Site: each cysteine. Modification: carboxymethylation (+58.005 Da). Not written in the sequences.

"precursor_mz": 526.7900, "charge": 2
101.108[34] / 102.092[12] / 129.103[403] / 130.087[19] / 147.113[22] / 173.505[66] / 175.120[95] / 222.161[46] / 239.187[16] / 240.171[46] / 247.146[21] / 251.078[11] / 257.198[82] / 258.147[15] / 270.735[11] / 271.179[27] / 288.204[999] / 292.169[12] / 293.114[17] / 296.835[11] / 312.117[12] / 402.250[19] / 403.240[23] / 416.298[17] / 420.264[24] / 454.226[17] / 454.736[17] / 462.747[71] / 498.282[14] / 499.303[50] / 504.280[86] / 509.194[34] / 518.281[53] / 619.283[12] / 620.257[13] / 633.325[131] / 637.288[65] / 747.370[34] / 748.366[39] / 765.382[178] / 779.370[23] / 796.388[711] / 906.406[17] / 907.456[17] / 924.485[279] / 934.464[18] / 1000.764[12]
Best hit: KKYETDIR [0.99]
PTMs: none | Theoretical neutral mass: 1051.5662 Da | Precursor mass error: -0.7 ppm | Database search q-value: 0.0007 | Protein: Paramyosin (MEDL_24660, A0A8S3RM96) | Protein's organism: Mytilus edulis | Residues whose order the peaks leave open: T5-D6
Explained peaks:
m/z 101.108: a1
m/z 175.120: y1
m/z 239.187: b2-18
m/z 240.171: b2-17
m/z 257.198: b2
m/z 271.179: y2-17
m/z 288.204: y2
m/z 292.169: internal-KY
m/z 293.114: internal-YE
m/z 402.250: b3-18
m/z 403.240: b3-17
m/z 420.264: b3
m/z 462.747: y7^2
m/z 504.280: y4
m/z 509.194: internal-YETD
m/z 518.281: parent-17^2
m/z 633.325: y5
m/z 747.370: b6-18
m/z 765.382: b6
m/z 796.388: y6
m/z 907.456: y7-17
m/z 924.485: y7

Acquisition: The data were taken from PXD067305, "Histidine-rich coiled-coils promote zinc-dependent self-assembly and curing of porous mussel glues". Organism of origin: Mytilus edulis. The proteins were cleaved with trypsin. Spectra from Orbitrap Fusion.